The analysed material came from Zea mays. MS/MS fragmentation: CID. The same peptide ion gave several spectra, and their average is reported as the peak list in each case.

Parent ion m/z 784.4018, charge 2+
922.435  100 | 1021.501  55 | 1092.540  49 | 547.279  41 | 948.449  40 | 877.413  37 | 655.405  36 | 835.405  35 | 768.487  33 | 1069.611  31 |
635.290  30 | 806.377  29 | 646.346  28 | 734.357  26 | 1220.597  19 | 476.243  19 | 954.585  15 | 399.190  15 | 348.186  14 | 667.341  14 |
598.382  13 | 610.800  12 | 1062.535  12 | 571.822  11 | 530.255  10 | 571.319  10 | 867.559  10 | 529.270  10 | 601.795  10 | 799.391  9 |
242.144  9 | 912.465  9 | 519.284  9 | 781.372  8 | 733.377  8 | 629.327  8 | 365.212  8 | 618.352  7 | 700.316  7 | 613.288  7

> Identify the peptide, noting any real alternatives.
1. SFLQAVSTVTEETR (prob. 99%)

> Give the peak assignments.
922.435 [y8], 1021.501 [y9], 1092.540 [y10], 547.279 [b5], 835.405 [y7], 635.290 [y5], 646.346 [b6], 734.357 [y6], 1220.597 [y11], 476.243 [b4], 348.186 [b3], 667.341 [y12(2+)], 610.800 [y11(2+)], 530.255 [b5-17], 529.270 [b5-18], 601.795 [y11-18(2+)], 242.144 [int LQ], 519.284 [a5], 733.377 [b7], 618.352 [a6]

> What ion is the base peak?
m/z 922.435 is identified as y8, representing the last 8 residues (STVTEETR), charge 1+.